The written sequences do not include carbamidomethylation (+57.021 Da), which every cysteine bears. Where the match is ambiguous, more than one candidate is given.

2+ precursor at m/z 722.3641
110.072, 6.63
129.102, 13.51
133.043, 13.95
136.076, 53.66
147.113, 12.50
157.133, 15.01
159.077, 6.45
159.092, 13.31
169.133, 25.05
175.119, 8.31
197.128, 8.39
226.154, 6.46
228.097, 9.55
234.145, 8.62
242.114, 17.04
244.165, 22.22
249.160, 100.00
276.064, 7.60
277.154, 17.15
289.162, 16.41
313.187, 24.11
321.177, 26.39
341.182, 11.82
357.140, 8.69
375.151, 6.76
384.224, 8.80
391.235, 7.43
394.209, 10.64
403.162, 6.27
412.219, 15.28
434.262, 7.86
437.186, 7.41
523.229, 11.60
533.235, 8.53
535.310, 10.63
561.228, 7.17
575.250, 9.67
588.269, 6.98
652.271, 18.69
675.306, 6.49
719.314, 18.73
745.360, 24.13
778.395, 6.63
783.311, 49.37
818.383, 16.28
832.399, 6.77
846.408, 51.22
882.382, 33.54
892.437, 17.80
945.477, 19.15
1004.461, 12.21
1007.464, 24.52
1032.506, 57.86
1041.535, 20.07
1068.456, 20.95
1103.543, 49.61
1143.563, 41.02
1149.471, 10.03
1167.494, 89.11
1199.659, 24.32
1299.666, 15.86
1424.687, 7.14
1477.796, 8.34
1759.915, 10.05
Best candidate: SGPVASVTGLNGDNR - high
Cleavages seen: 10 of 14; Observed mass: 1442.714 Da; Order not shown by the fragments: S1-G2, G9-L10, N11-D13
Fragment ions: {"y10": 1032.506, "y8": 846.408, "y11": 1103.543, "y7": 745.360, "a4": 313.187, "y9": 945.477, "b3": 242.114, "y2": 289.162, "y13": 1299.666, "b5": 412.219, "b4": 341.182, "b5-H2O": 394.209, "y5": 575.250, "a5": 384.224, "y1": 175.119}

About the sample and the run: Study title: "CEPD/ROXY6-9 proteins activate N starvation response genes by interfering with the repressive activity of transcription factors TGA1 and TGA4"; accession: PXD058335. Sampled organism(s): Arabidopsis thaliana. Conditions of this sample: strain: Col-0; material: root; treatment: biotin 150 µM, 1 h; extract: streptavidin pull-down of biotinylated proteins. Protease for the digest: trypsin. Note that the instrument was Q Exactive HF. Processing: isotope clusters collapsed and converted to charge 1; other peaks left as measured.